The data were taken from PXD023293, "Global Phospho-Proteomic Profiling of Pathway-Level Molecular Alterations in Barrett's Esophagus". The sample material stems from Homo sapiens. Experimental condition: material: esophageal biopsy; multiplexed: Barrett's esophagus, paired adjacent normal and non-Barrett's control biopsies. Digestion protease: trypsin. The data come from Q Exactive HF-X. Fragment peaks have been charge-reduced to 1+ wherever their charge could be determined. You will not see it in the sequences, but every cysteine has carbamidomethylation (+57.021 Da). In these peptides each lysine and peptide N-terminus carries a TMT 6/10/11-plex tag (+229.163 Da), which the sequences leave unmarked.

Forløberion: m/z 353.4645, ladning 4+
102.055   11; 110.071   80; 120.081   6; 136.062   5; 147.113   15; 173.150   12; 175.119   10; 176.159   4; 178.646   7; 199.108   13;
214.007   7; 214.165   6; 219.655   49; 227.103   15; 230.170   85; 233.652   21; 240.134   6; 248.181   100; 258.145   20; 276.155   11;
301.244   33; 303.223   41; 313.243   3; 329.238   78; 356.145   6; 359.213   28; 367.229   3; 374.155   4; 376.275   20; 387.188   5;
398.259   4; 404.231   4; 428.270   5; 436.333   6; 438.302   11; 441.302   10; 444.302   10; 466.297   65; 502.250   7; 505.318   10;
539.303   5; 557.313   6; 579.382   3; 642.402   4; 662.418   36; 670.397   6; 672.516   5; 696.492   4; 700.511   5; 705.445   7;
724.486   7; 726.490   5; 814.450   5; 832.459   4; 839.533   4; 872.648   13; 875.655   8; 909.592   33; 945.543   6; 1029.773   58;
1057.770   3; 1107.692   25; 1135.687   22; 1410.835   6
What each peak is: 376.275: y1 +K; 505.318: y2 +E; 832.459: y5 +TPE; 945.543: y6 +L; 329.238: b1 +V; 466.297: b2 +H; 233.652: b2++; 579.382: b3 +L; 814.450: y5-H2O; 662.418: b4-H2O; 301.244: a1; 438.302: a2; 1410.835: precursor; 356.145: internal PEE; 102.055: imm E; 110.071: imm H; 230.170: intact tag
Likeliest peptide: VHLTPEEK 98%
Error: +0.3 ppm; Explained intensity: 43%; Cleavages seen: 5 of 7